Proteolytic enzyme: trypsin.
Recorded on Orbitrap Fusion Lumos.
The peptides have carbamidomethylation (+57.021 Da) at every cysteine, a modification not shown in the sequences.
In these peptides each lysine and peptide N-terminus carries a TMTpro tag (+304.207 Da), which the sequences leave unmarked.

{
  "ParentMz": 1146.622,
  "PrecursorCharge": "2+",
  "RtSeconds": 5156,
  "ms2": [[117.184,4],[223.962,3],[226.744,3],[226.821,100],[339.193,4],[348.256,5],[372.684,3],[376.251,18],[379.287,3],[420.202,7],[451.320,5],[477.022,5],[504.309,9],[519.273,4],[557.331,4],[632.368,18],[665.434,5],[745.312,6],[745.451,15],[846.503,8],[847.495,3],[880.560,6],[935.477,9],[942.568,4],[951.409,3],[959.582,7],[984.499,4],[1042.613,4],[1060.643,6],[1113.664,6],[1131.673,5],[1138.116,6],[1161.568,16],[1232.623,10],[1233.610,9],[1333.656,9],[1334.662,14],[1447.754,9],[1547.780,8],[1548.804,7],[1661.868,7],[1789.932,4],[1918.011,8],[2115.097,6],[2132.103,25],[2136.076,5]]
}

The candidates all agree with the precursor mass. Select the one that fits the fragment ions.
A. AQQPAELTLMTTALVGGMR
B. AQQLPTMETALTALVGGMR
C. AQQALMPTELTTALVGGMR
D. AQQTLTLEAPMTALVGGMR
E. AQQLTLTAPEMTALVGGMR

Answer: E

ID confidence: secure, 99%
Fragment assignments: [(348.256, "a1"), (376.251, "b1"), (420.202, "y4"), (504.309, "b2"), (519.273, "y5"), (632.368, "b3"), (745.451, "b4"), (846.503, "b5"), (935.477, "y9"), (942.568, "b6-NH3"), (959.582, "b6"), (1042.613, "b7-H2O"), (1060.643, "b7"), (1113.664, "b8-H2O"), (1131.673, "b8"), (1138.116, "parent-NH3^2+"), (1161.568, "y11"), (1232.623, "y12"), (1333.656, "y13"), (1334.662, "y13 isotope"), (1547.780, "y15")]